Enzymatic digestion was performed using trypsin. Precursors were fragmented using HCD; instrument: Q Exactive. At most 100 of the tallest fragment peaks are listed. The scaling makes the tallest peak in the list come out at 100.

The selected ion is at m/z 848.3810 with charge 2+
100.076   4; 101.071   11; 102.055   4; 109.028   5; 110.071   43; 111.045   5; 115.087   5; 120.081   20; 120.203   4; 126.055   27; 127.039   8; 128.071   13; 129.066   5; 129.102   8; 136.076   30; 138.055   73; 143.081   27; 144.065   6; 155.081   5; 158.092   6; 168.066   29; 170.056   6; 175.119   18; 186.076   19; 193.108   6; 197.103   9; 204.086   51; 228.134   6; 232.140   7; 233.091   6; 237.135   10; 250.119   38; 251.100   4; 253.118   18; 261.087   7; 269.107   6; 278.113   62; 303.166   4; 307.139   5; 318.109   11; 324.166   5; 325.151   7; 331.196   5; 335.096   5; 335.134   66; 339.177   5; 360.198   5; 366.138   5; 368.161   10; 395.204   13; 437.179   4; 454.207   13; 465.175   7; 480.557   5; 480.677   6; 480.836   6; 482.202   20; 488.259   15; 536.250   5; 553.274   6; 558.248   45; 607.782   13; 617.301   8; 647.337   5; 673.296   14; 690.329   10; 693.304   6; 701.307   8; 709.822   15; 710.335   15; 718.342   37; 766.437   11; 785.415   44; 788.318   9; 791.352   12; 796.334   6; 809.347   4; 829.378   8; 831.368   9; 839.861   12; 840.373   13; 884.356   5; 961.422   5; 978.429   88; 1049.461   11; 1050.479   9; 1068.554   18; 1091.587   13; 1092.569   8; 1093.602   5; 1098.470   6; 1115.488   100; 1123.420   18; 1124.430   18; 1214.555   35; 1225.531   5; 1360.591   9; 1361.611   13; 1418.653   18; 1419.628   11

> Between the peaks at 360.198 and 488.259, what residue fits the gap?
Measured gap 128.061 versus residue mass 128.059: a match to glutamine (Q).

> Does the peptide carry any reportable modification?
Negative.

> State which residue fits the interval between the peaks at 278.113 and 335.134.
It works out to 57.021, which fits glycine (G) (residue mass 57.021).

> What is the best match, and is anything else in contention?
#1 NYGFVHMETEQQGR: 0.99

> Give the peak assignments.
101.071 Q immonium | 102.055 E immonium | 110.071 H immonium | 120.081 F immonium | 136.076 Y immonium | 158.092 y1-NH3 | 175.119 y1 | 232.140 y2 | 237.135 internal VH | 250.119 a2 | 261.087 b2-NH3 | 269.107 internal HM | 278.113 b2 | 307.139 a3 | 318.109 b3-NH3 | 335.134 b3 | 360.198 y3 | 368.161 internal YGF | 454.207 a4 | 465.175 b4-NH3 | 482.202 b4 | 488.259 y4 | 558.248 y9 2+ | 607.782 y10 2+ | 617.301 y5 | 701.307 b6-NH3 | 709.822 y12 2+ | 791.352 y13 2+ | 829.378 y7-H2O | 831.368 b7-H2O | 839.861 prec-NH3 2+ | 1098.470 y9-NH3 | 1115.488 y9 | 1214.555 y10 | 1361.611 y11 | 1418.653 y12